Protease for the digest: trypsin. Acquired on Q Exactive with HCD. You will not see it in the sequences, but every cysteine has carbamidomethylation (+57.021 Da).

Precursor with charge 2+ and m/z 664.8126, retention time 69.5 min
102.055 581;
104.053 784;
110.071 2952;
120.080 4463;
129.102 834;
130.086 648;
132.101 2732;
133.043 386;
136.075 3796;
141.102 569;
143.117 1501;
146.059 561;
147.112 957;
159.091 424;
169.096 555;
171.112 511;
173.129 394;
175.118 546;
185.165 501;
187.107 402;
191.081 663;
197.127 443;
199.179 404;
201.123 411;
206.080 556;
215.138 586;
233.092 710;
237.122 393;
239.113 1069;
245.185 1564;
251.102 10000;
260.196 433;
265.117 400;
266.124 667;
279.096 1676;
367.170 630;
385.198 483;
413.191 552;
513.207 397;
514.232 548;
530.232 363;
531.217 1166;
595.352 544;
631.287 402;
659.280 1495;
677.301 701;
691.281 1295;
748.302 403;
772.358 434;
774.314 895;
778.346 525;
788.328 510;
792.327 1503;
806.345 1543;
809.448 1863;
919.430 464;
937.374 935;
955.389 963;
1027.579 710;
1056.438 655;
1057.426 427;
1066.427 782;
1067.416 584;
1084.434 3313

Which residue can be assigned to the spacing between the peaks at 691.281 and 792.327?
The spacing comes out at 101.046. That corresponds to threonine (T), residue mass 101.048.

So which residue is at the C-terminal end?
L/I, leucine or isoleucine.

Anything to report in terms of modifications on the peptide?
Nope.

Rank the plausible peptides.
DYFGAHTYELL
Est. probability: 99%

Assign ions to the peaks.
imm E at 102.055, imm H at 110.071, imm F at 120.080, y1 at 132.101, imm Y at 136.075, int(TY-CO) at 237.122, int(HT) at 239.113, y2 at 245.185, a2 at 251.102, int(TY) at 265.117, int(GAH) at 266.124, b2 at 279.096, int(GAHT) at 367.170, int(FGAH) at 413.191, int(HTYE) at 531.217, b6 at 691.281, b7-H2O at 774.314, b7 at 792.327, b8-H2O at 937.374, b8 at 955.389, a9 at 1056.438, b9-H2O at 1066.427, b9 at 1084.434

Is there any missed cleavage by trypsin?
No missed sites.

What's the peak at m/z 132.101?
m/z 132.101: y1, the last residue (L), charge 1+.

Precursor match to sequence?
The deviation from the calculated m/z of 664.8115 is +1.6 ppm.

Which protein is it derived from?
6-phosphogluconate dehydrogenase, decarboxylating (PGD, P52209), residues 448 to 458.